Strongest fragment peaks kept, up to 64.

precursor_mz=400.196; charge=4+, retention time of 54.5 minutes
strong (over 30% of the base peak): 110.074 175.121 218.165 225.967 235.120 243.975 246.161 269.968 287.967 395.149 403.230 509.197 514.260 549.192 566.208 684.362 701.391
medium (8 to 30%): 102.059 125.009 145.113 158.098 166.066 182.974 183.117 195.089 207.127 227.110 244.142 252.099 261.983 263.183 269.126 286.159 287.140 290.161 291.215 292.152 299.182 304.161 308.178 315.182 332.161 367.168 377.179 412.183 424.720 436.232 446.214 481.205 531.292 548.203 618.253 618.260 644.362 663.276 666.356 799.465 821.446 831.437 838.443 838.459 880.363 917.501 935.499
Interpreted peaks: Imm-H 110.074 | y1+ 175.121 | int(HG) 195.089 | a1+ 218.165 | int(PH) 235.120 | b1+ 246.161 | int(NGP) 269.126 | y2-NH3+ 287.140 | y2+ 304.161 | b2+ 395.149 | y3+ 403.230 | int(HGIQ) 436.232 | a3+ 481.205 | b3+ 509.197 | y4-NH3+ 514.260 | y4+ 531.292 | b4-H2O+ 548.203 | b4-NH3+ 549.192 | b4+ 566.208 | y5+ 644.362 | b5+ 663.276 | y6-NH3+ 684.362 | y6+ 701.391 | y7+ 838.459 | b7-NH3+ 880.363 | y8-H2O+ 917.501 | y8+ 935.499
Peptide: [+144.1021]-TC[+45.9877]NGPPHGIQVER [99%]
Modified residues: an iTRAQ 4-plex tag on the N-terminus and methylthio (MMTS) blocking on C2
Molecular formula: C63[13C]3H108N21[15N]O20S2
Cleavages seen: 12 of 12
From protein: Ribulose bisphosphate carboxylase large chain 1 (cbbL1, P0C916)
Residues: 140-152
Taxon: Acidithiobacillus ferrooxidans
Measured neutral mass: 1596.755 Da

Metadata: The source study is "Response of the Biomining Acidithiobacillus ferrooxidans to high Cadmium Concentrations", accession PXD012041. Derived from Acidithiobacillus ferrooxidans ATCC 53993. Conditions of this sample: strain: ATCC 53993; material: cells; itraq mix: control (114), adapted to 100 mM CdSO4 (115), 60 min shock in 75 mM CdSO4 (116). Protease used: trypsin. Tandem mass spectra were obtained on TripleTOF 5600.